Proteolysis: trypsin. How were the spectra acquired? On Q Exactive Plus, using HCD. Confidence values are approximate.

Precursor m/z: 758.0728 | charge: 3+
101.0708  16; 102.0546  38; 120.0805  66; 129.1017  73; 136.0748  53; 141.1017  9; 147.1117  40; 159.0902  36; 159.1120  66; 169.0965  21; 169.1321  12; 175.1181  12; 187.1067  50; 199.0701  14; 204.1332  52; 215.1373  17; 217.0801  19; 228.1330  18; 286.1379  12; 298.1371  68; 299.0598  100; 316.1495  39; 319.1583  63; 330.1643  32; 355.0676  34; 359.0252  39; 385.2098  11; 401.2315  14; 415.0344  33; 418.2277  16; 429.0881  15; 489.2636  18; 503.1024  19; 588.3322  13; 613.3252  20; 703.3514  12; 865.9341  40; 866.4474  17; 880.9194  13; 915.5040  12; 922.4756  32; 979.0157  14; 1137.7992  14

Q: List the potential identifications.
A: VSEIINSESRLEVIDVAVN(+0.98)GK - confident

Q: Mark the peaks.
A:
  102.0546 imm. E
  129.1017 y1-18
  147.1117 y1
  159.1120 a2
  169.0965 b2-18
  187.1067 b2
  199.0701 internal-SE-18
  204.1332 y2
  217.0801 internal-SE
  228.1330 internal-IN
  286.1379 internal-DVA
  298.1371 b3-18
  316.1495 b3
  319.1583 y3
  330.1643 internal-SEI
  418.2277 y4
  489.2636 y5
  588.3322 y6
  703.3514 y7
  865.9341 y16^2
  915.5040 y9
  922.4756 y17^2
  979.0157 y18^2

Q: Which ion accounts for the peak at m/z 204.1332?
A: m/z 204.1332 = y2; the last 2 residues (GK), charge 1+.